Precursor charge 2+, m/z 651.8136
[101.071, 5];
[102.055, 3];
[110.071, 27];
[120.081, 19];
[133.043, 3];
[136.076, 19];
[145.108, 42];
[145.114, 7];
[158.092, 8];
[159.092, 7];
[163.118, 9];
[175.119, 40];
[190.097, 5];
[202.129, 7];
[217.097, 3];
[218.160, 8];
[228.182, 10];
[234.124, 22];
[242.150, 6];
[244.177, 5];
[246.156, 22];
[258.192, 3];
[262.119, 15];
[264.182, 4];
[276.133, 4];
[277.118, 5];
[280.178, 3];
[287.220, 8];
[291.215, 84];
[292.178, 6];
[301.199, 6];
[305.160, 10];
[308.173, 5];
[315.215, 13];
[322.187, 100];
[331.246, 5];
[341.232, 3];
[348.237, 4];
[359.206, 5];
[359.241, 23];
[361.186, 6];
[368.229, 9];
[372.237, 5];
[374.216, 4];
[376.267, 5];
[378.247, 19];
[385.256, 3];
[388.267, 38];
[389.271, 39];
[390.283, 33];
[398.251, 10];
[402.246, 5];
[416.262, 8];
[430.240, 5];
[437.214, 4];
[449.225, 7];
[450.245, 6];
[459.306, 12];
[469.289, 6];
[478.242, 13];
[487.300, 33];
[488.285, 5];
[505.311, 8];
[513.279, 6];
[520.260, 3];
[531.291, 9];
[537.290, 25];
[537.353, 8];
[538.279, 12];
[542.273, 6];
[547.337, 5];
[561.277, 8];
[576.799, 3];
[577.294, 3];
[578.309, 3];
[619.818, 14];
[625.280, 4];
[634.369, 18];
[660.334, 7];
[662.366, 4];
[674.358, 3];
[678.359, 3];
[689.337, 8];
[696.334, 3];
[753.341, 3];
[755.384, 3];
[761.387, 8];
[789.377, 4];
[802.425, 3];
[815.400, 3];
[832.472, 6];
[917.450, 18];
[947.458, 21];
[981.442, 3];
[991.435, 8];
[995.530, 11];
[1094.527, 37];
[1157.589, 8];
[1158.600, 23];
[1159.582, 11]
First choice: (itraq4)-FGEM(ox)QLDFR (0.99)
Modified residues: an iTRAQ 4-plex tag on the N-terminus and oxidation on M4 | Chemical formula: C55[13C]3H87N14[15N]O17S | Theoretical neutral mass: 1301.6196 Da | Precursor mass error: -5.3 ppm | Protein match: Dolichyl-diphosphooligosaccharide--protein glycosyltransferase subunit STT3B (Stt3b, Q3TDQ1) | Location: 722-730 | Taxon: Mus musculus | Residues the ladder does not order: G2-E3
Peaks accounted for: 101.071 -> immonium Q | 102.055 -> immonium E | 120.081 -> immonium F | 145.108 -> tag ion | 158.092 -> y1-NH3 | 175.119 -> y1 | 264.182 -> a1 | 292.178 -> b1 | 305.160 -> y2-NH3 | 322.187 -> y2 | 437.214 -> y3 | 450.245 -> a3 | 478.242 -> b3 | 561.277 -> b4-CH4SO | 619.818 -> precursor-CH4SO++ | 625.280 -> b4 | 678.359 -> y5 | 689.337 -> b5-CH4SO | 753.341 -> b5 | 802.425 -> b6-CH4SO | 917.450 -> b7-CH4SO | 947.458 -> y8-CH4SO | 981.442 -> b7

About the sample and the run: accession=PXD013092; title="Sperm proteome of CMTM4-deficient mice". The sample is from Mus musculus. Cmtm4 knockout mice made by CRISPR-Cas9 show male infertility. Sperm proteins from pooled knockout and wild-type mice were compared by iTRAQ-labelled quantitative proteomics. Experimental condition: material: sperm; itraq mix: Cmtm4 knockout and wild type. The proteins underwent trypsin digestion. Data were collected on Q Exactive.